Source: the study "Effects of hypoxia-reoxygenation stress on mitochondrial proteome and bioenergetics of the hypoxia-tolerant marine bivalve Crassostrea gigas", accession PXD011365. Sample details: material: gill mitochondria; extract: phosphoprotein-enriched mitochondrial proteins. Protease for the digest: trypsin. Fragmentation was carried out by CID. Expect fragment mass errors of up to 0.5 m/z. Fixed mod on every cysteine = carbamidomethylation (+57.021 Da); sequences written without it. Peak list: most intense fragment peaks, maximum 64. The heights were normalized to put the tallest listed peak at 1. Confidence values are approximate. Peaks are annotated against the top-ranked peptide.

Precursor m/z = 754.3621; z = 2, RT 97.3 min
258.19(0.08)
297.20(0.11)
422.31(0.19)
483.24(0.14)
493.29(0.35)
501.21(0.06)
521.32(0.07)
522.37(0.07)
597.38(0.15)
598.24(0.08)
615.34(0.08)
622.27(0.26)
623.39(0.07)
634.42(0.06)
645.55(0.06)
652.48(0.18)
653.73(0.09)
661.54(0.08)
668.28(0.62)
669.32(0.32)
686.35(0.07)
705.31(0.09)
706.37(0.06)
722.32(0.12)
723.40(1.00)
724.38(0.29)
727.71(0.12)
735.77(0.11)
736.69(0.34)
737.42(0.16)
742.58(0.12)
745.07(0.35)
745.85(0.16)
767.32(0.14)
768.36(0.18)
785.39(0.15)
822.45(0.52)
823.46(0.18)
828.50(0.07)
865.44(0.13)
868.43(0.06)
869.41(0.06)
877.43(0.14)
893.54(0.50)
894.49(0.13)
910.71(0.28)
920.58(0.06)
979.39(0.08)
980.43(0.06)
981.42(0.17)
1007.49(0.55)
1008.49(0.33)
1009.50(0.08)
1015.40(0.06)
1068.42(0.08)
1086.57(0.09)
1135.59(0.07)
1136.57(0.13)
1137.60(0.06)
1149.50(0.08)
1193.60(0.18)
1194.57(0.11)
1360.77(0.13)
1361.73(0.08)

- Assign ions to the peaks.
  y3+ +FQK = 422.31 | y4+ +A = 493.29 | y5+ +E = 622.27 | y6+ +T = 723.40 | y7+ +V = 822.45 | y8+ +A = 893.54 | y9+ +N = 1007.49 | y10+ +W = 1193.60 | y11++ +Q = 661.54 | b4+ = 501.21 | b5+ +N = 615.34 | b6+ +A = 686.35 | b7+ +V = 785.39 | b9+ +TE = 1015.40 | b10+ +A = 1086.57 | y2-NH3+ = 258.19 | y6-H2O+ = 705.31 | y11-H2O++ = 652.48 | y12-H2O+ = 1360.77 | b3-H2O+ = 297.20 | b4-H2O+ = 483.24 | b6-H2O+ = 668.28 | b7-H2O+ = 767.32 | b7-NH3+ = 768.36 | b8-H2O+ = 868.43 | b10-H2O+ = 1068.42 | y10++ or b5-H2O+ = 597.38 | precursor-H2O++ = 745.07 | y5+ 13C = 623.39 | b6-H2O+ 13C = 669.32 | y6+ 13C = 724.38 | y7+ 13C = 823.46 | y8+ 13C = 894.49 | y9+ 13C = 1008.49 | y10+ 13C = 1194.57 | y12-H2O+ 13C = 1361.73

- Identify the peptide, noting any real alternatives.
  EGQWNAVTEAFQK
Reliability: very strong
Runners-up: n/a

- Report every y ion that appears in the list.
  y3, y4, y5, y6, y7, y8, y9, y10 and y11.

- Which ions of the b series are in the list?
  b4, b5, b6, b7, b9 and b10.

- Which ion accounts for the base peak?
  The ion at m/z 723.40 is y6+, corresponding to the last 6 residues (TEAFQK), charge 1+.